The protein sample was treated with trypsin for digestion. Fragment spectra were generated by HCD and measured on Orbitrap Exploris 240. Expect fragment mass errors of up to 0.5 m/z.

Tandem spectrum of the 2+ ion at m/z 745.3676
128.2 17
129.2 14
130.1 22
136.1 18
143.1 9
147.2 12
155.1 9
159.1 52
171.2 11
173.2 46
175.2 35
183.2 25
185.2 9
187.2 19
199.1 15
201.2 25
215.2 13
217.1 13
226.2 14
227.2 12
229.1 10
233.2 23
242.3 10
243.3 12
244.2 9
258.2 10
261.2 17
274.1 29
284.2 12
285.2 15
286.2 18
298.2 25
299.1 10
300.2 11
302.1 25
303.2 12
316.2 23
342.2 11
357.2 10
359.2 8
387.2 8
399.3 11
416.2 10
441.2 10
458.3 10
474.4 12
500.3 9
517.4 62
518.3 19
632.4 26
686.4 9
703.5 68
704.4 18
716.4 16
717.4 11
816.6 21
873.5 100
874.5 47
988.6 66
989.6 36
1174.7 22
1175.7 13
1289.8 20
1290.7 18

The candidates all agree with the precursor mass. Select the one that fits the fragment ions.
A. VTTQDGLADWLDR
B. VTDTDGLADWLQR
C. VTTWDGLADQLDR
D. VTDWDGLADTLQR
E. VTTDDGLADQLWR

Option D: VTDWDGLADTLQR. Match counts for b and y ions: 5 for A, 8 for B, 6 for C, 13 for D and 6 for E.

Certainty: near certain, 99%
Marked peaks: 175.2 y1; 416.2 y3; 517.4 y4; 632.4 y5; 703.5 y6; 816.6 y7; 873.5 y8; 988.6 y9; 1174.7 y10; 1289.8 y11; 201.2 b2; 316.2 b3; 285.2 y2-H2O; 286.2 y2-NH3; 399.3 y3-NH3; 686.4 y6-NH3; 183.2 b2-H2O; 298.2 b3-H2O; 173.2 a2; 474.4 a4; 159.1 immonium W; 518.3 y4 13C; 704.4 y6 13C; 874.5 y8 13C; 989.6 y9 13C; 1175.7 y10 13C; 1290.7 y11 13C